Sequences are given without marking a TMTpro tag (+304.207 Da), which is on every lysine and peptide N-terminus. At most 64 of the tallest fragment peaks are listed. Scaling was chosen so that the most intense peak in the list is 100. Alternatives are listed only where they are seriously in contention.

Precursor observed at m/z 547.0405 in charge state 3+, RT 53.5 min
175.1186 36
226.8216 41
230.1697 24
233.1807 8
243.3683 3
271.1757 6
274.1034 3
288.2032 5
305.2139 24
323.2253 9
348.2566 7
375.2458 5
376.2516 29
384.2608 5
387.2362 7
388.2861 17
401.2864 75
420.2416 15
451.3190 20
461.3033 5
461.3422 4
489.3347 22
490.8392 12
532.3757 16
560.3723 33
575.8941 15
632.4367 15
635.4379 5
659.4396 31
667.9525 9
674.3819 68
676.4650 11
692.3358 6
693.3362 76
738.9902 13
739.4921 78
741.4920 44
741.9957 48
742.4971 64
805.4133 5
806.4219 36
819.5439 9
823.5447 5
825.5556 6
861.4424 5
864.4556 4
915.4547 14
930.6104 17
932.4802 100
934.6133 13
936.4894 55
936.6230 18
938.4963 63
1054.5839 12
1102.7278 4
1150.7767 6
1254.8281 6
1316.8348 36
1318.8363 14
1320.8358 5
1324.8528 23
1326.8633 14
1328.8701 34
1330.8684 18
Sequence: ALAVKPK (0.90)
Mods: only the fixed ones
Molecular formula: C58[13C]21H138N12[15N]6O17
Mass error: -1.1 ppm
Matched intensity: 16%
Bonds covered: 5 of 6
Observed mass: 1638.100 Da
Interpreted peaks: y1 451.3190, y3++ 490.8392, y5 1150.7767, y5++ 575.8941, y6++ 632.4367, b1 376.2516, b2 489.3347, b3 560.3723, b4 659.4396, a1 348.2566, a2 461.3422, a3 532.3757, cleaved tag 305.2139
Probably co-isolated: DASDLLR, charge 2, m/z 547.31; its peaks: y1 175.1186, y2 288.2032, y3 401.2864, y6 674.3819, b4 693.3362, b5 806.4219

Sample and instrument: Protease for the digest: trypsin. Source instrument: Orbitrap Fusion Lumos.